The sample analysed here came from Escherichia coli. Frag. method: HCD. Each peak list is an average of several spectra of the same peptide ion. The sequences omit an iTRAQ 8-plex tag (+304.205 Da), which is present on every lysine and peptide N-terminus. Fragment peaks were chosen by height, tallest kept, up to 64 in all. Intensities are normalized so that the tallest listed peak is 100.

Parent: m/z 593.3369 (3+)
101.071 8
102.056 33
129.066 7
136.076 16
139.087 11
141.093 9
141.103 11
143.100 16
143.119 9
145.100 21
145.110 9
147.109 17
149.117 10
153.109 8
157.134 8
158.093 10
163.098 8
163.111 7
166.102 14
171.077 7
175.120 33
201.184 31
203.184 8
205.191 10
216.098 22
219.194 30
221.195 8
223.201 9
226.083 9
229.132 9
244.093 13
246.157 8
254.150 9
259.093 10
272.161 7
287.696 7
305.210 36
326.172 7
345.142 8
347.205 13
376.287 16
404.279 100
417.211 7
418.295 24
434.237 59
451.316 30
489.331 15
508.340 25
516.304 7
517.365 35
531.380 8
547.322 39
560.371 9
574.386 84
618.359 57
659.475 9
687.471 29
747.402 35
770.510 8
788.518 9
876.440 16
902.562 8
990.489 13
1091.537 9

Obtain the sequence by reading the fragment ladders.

The precursor appears at m/z 593.3369 with charge 3+; its neutral mass is 1776.989 Da.

Series: y; read from: C-terminus; start: water plus a proton (19.018):
y1 175.120: +156.102 = R
y2 246.157: +71.037 = A
y3 347.205: +101.048 = T
y4 434.237: +87.032 = S
y5 547.322: +113.085 = L/I
y6 618.359: +71.037 = A
y7 747.402: +129.043 = E
y8 876.440: +129.038 = E
y9 990.489: +114.049 = N
y10 1091.537: +101.048 = T
Difference between MH+ and the last y ion: 686.46 = a gap, left open

Here is the b series, read from the N-terminus and starting from a proton (1.007):
b1 404.279: +403.272 = V with the terminal +304.21
b2 517.365: +113.086 = L/I
b3 574.386: +57.021 = G
b4 687.471: +113.085 = L/I
b5 788.518: +101.047 = T
b6 902.562: +114.044 = N

It matches VIGITNEEAISTAR, which is 1776.989 Da by calculation. The masses do not tell L from I, so that choice is not read from the ladders.

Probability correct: 0.99
Peak annotations: y1 175.120 | y2 246.157 | y3 347.205 | y4 434.237 | y5 547.322 | y6 618.359 | y7 747.402 | y8 876.440 | y9 990.489 | y10 1091.537 | b1 404.279 | b2 517.365 | b3 574.386 | b4 687.471 | b5 788.518 | b6 902.562 | y1-NH3 158.093 | y2-NH3 229.132 | y4-NH3 417.211 | b5-H2O 770.510 | a1 376.287 | a4 659.475 | internal TN 216.098 | internal NE-H2O 226.083 | internal NE 244.093 | internal GIT-H2O 254.150 | internal EE 259.093 | internal GIT 272.161 | internal TNE 345.142 | immonium E 102.056 | cleaved tag 305.210